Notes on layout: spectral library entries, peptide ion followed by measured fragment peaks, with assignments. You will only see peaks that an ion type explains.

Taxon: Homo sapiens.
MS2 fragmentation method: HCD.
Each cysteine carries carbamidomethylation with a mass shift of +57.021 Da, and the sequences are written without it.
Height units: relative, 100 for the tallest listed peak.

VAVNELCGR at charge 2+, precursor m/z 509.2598
#1 102.0550=6 = imm E
#2 112.0871=8 = imm R-17
#3 133.0432=7 = imm C(cam)
#4 143.1179=64 = a2
#5 158.0921=6 = y1-17
#6 171.1128=83 = b2
#7 175.1191=26 = y1
#8 186.1232=11 = int. VN-28
#9 214.1192=11 = int. VN
#10 216.0982=7 = int. NE-28
#11 232.1405=12 = y2
#12 244.0930=8 = int. NE
#13 270.1809=7 = b3
#14 343.1628=6 = int. VNE
#15 357.1772=6 = int. NEL
#16 375.1448=7 = y3-17
#17 392.1703=25 = y3
#18 505.2544=36 = y4
#19 634.2976=32 = y5
#20 731.3123=12 = y6-17
#21 748.3403=100 = y6
#22 830.3812=7 = y7-17
#23 847.4094=54 = y7
#24 918.4446=27 = y8
Confidence in the match: 99%